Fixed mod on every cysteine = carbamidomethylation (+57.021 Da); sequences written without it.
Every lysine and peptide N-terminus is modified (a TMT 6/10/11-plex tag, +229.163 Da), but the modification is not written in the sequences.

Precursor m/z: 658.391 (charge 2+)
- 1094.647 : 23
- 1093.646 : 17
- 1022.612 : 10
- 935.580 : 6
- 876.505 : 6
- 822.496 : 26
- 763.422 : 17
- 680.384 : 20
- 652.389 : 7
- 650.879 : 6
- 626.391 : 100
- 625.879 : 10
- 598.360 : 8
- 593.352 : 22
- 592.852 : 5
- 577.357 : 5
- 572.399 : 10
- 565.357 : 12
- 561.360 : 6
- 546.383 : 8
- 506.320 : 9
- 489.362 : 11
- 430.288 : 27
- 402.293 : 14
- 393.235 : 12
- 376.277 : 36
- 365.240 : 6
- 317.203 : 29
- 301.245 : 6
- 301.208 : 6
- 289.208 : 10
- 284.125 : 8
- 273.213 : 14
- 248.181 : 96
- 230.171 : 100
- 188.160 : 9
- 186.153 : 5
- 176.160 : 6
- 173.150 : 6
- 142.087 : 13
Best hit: SLYSM[Oxidation]IK
P(correct): 0.99
Calculated mass: 1314.7623 Da
Matched intensity: 61%
Backbone bonds with an ion: 6 of 6
Measured neutral mass: 1314.767 Da
Order not fixed by the main ion series: none
Fragment annotation:
* 230.171 = cleaved tag
* 289.208 = a1
* 317.203 = b1
* 376.277 = y1
* 402.293 = a2
* 430.288 = b2
* 489.362 = y2
* 565.357 = a3
* 572.399 = y3-CH4SO
* 593.352 = b3
* 626.391 = parent-CH4SO(2+)
* 652.389 = a4
* 680.384 = b4
* 763.422 = b5-CH4SO
* 822.496 = y5-CH4SO
* 876.505 = b6-CH4SO
* 935.580 = y6-CH4SO

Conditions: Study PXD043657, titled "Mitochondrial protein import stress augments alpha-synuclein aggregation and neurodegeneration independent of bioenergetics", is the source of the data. The sample analysed here came from Mus musculus. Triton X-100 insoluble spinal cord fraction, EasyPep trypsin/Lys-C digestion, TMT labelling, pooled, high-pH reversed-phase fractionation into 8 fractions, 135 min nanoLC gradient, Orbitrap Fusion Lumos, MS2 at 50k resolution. Sample conditions: material: spinal cord, Triton X-100 insoluble fraction; extract: 0.5% Triton X-100 insoluble fraction. Proteins were digested with trypsin. Note that the instrument was Orbitrap Fusion Lumos.